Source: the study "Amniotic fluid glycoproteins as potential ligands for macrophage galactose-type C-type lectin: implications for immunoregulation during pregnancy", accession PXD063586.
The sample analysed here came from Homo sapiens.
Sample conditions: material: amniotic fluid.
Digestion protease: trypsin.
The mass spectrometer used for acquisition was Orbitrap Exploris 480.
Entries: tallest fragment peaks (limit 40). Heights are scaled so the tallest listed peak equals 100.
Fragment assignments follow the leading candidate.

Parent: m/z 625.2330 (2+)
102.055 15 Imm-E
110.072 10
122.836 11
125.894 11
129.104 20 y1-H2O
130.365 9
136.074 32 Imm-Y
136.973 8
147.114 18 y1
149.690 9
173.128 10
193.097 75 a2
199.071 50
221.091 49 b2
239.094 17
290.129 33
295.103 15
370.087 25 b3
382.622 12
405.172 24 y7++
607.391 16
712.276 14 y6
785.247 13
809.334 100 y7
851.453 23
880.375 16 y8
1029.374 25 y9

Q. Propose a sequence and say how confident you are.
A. GYC[+45.9877]APGMEC[+45.9877]VK (prob. 99%)

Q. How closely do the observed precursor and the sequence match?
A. Using the theoretical m/z of 625.2308, one obtains an error of +3.6 ppm.

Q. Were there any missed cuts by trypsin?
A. Zero missed sites.

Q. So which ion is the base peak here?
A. m/z 809.334 is labelled y7, which refers to the last 7 residues (PGMECVK), charge 1+.